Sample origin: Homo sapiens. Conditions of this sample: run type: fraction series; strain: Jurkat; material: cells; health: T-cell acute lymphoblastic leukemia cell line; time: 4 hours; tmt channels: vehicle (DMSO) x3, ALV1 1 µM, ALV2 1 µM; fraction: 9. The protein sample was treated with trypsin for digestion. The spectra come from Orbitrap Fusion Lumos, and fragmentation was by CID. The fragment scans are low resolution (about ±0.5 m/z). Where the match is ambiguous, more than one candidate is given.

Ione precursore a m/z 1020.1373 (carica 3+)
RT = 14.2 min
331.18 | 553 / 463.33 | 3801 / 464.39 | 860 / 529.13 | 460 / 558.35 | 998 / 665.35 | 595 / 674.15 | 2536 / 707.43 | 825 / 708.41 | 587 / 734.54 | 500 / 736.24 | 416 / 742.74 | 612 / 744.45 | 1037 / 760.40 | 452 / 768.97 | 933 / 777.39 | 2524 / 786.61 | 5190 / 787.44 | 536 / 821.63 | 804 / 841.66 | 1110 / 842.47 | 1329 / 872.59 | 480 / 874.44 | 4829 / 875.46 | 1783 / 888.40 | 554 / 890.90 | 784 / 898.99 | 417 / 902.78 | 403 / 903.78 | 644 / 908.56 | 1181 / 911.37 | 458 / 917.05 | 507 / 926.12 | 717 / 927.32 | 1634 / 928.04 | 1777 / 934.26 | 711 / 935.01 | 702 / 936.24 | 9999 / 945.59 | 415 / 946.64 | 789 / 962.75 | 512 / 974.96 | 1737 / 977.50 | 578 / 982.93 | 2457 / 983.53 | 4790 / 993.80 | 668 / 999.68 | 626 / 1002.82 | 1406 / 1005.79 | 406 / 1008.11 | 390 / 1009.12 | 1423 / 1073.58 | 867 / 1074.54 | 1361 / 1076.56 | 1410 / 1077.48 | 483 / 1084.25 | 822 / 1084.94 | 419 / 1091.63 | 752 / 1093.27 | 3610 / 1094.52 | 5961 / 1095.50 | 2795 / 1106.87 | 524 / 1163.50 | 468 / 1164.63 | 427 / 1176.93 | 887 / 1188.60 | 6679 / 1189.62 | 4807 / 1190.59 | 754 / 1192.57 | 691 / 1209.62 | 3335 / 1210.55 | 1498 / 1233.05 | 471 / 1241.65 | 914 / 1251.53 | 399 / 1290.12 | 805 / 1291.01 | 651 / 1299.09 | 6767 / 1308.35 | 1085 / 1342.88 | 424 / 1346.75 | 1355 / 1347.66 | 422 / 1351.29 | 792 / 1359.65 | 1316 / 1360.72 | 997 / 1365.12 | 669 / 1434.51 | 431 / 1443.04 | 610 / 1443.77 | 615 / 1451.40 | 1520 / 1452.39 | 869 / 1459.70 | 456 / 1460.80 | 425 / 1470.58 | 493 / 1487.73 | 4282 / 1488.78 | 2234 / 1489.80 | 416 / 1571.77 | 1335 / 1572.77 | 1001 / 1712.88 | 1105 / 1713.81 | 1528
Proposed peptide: (tmt)-TLNGGSDAQDGNQPQHN(deam)GESNEDSK(tmt)
P(correct): 98%
Competing matches: none in contention
Precursor error: -0.4 ppm | Share of listed intensity explained: 58% | Backbone bonds with an ion: 15 of 24 | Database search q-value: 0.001 | Protein's organism: Homo sapiens | Precursor neutral mass: 3057.390 Da | Residues the ladder does not order: G4-D7, G11-N12, P14-Q15, G18-E19, S20-N21, E22-D23, S24-K25
Peak assignments:
463.33: y2 +SK(tmt)
707.43: y4 +ED
908.56: y6 +SN
1094.52: y8 +GE
1209.62: y9 +N(deam)
1346.75: y10 +H
1571.77: y12 +PQ
786.61: y12++
936.24: y15++ +GNQ
1093.27: y18++ +AQD
1308.35: y23++
331.18: b1 +(tmt)-T
558.35: b3 +LN
874.44: b7
945.59: b8 +A
1073.58: b9 +Q
1188.60: b10 +D
1359.65: b12 +GN
1487.73: b13 +Q
744.45: b13++
1712.88: b15 +PQ
982.93: b17++ +HN(deam)
1176.93: b21++
1192.57: y9-NH3
777.39: y12-H2O++
464.39: y2 13C
875.46: b7 13C
1095.50: y8 13C
1189.62: b10 13C
1210.55: y9 13C
1347.66: y10 13C
1360.72: b12 13C
1488.78: b13 13C
1572.77: y12 13C